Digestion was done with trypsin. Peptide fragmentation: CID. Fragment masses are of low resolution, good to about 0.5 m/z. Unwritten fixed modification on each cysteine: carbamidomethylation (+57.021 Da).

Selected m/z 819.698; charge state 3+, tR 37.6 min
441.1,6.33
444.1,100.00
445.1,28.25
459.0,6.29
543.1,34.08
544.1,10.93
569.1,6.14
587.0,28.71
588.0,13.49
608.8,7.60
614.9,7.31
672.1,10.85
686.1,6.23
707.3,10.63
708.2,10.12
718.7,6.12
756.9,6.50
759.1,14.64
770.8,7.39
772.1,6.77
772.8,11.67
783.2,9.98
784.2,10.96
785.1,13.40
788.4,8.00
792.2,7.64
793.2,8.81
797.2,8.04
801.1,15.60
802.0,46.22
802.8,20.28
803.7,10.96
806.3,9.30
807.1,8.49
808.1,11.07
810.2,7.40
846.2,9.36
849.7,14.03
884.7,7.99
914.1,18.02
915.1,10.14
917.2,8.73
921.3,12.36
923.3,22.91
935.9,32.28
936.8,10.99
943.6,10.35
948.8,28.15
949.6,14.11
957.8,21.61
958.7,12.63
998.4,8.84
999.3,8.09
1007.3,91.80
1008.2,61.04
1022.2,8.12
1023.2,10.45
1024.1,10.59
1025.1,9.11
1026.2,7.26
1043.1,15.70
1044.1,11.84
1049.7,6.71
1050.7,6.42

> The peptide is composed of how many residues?
Number of residues: 23.

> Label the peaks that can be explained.
444.1 is y4, 543.1 is y5 +V, 672.1 is y6 +E, 759.1 is y7 +S, 846.2 is y8 +S, 917.2 is y9 +A, 772.1 is y15²⁺, 935.9 is y18²⁺ +PTE, 459.0 is b4, 587.0 is b5 +Q, 785.1 is b7 +PT, 914.1 is b8 +E, 1043.1 is b9 +E, 770.8 is b14²⁺, 806.3 is b15²⁺ +A, 849.7 is b16²⁺ +S, 957.8 is b18²⁺ +SE, 1007.3 is b19²⁺ +V, 441.1 is b4-H2O, 569.1 is b5-H2O, 445.1 is y4 iso1, 544.1 is y5 iso1, 915.1 is b8 iso1, 1044.1 is b9 iso1

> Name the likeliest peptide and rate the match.
EEAEQPTEEPAAEEASSEVPAEK
ID confidence: 0.99

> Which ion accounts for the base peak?
mz=444.1; ion=y4; description=the last 4 residues (PAEK), charge 1+

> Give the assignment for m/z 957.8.
The ion b18²⁺ gives the peak at m/z 957.8; it corresponds to the first 18 residues (EEAEQPTEEPAAEEASSE), charge 2+.

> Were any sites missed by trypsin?
None.

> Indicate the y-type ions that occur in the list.
y4, y5, y6, y7, y8, y9, y15 and y18.